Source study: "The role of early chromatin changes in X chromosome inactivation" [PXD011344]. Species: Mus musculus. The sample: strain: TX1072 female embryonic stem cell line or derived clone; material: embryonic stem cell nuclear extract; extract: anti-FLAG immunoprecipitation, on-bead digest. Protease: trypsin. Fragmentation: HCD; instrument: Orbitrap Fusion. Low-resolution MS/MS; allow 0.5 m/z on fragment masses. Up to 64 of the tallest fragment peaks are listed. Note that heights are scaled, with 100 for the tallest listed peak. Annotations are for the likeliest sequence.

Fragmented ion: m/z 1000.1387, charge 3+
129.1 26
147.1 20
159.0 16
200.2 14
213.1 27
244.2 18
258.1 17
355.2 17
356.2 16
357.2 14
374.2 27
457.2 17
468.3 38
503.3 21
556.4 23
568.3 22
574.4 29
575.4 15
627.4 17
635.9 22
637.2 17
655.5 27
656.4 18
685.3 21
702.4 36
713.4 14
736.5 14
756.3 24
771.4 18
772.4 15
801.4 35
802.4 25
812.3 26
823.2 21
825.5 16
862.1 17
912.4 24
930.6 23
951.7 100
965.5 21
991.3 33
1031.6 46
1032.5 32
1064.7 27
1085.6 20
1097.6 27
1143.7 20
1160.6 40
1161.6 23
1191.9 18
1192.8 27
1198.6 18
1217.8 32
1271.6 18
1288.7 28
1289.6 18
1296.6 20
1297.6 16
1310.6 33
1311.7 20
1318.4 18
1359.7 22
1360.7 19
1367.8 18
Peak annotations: 147.1 -> y1 | 374.2 -> y3 | 503.3 -> y4 | 574.4 -> y5 | 702.4 -> y6 | 801.4 -> y7 | 930.6 -> y8 | 1031.6 -> y9 | 1160.6 -> y10 | 1288.7 -> y11 | 1359.7 -> y12 | 627.4 -> b6 | 756.3 -> b7 | 1310.6 -> b12 | 129.1 -> y1-H2O | 556.4 -> y5-H2O | 1271.6 -> y11-NH3 | 258.1 -> a3 | 912.4 -> a9 or y8-H2O | 1032.5 -> y9 13C | 1161.6 -> y10 13C | 1289.6 -> y11 13C | 1311.7 -> b12 13C | 1360.7 -> y12 13C
Proposed peptides:
- STPDPEESPQELTDLAQETEVQAENIK 99%
Mods: none; Elemental formula: C125H200N32O53; Explained intensity: 41%; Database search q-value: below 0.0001; Species: Mus musculus